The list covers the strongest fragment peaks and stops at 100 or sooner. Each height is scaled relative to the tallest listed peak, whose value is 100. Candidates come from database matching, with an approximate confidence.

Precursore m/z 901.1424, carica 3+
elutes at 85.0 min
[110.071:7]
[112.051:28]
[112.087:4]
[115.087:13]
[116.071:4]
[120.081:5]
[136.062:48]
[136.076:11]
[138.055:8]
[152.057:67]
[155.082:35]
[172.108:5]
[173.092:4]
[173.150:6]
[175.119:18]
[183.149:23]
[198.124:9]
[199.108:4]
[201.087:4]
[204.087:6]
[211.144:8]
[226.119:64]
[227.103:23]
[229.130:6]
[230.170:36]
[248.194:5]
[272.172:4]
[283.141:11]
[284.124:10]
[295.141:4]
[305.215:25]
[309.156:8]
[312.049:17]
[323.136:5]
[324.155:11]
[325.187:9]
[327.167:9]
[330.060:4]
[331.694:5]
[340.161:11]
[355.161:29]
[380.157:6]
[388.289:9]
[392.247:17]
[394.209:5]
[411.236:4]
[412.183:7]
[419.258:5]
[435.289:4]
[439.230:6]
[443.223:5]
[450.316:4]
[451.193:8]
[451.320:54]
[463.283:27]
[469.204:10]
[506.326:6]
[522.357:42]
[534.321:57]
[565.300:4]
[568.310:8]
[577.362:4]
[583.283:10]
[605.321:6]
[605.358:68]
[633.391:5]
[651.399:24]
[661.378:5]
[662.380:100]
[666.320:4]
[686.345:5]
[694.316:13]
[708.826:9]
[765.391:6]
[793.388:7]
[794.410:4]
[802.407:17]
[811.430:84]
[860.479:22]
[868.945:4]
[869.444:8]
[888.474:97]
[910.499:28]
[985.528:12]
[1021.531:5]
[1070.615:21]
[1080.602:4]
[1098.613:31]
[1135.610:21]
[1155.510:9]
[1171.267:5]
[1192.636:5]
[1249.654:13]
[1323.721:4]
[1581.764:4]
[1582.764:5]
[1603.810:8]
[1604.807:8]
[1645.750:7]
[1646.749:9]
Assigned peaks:
m/z 451.320: y1 +K[TMTpro]
m/z 522.357: y2 +A
m/z 651.399: y3 +E
m/z 811.430: y4 +C[Carbamidomethyl]
m/z 910.499: y5 +V
m/z 1135.610: y7 +PQ
m/z 568.310: y7 2+
m/z 1192.636: y8 +G
m/z 1249.654: y9 +G
m/z 1603.810: y13
m/z 802.407: y13 2+
m/z 392.247: b1 +[TMTpro]-S
m/z 463.283: b2 +A
m/z 534.321: b3 +A
m/z 605.358: b4 +A
m/z 662.380: b5 +G
m/z 888.474: b7 +PE
m/z 985.528: b8 +P
m/z 1098.613: b9 +L
m/z 1323.721: b12 +PGA
m/z 633.391: y3-H2O
m/z 794.410: y4-NH3
m/z 1021.531: y6-NH3
m/z 1080.602: b9-H2O
m/z 435.289: a2
m/z 506.326: a3
m/z 577.362: a4
m/z 860.479: a7
m/z 1070.615: a9
m/z 155.082: int. GP
m/z 173.092: int. AE-CO
m/z 183.149: int. PL-CO
m/z 198.124: int. PQ-CO
m/z 199.108: int. PE-CO
m/z 201.087: int. AE
m/z 211.144: int. PL
m/z 226.119: int. PQ
m/z 227.103: int. PE
m/z 283.141: int. GPQ
m/z 284.124: int. GPE
m/z 324.155: int. PEP
m/z 325.187: int. PQV
m/z 340.161: int. GGPQ
m/z 355.161: int. AGPE
m/z 412.183: int. PGAEG
m/z 469.204: int. PGAEGG
m/z 565.300: int. PLPGAE
m/z 305.215: cleaved tag
m/z 1604.807: y13 isotope
Plausible peptides:
#1 [TMTpro]-SAAAGPEPLPGAEGGPQVC[Carbamidomethyl]EAK[TMTpro]: 0.99
PTMs: a TMTpro tag on the N-terminus, carbamidomethylation on C19 and a TMTpro tag on K22 | Monoisotopic mass: 2700.4038 Da | Backbone bonds with an ion: 17 of 21 | Protein: Iroquois-class homeodomain protein IRX-4 (IRX4, P78413) | Residues: 329-350 | Species: Homo sapiens | Residues whose order the peaks leave open: P6-E7, P10-A12, P16-Q17

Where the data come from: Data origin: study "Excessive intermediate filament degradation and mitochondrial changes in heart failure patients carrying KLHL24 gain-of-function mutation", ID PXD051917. Sample organism: Homo sapiens. Cleavage enzyme: trypsin. Fragmentation: HCD; instrument: Orbitrap Exploris 480.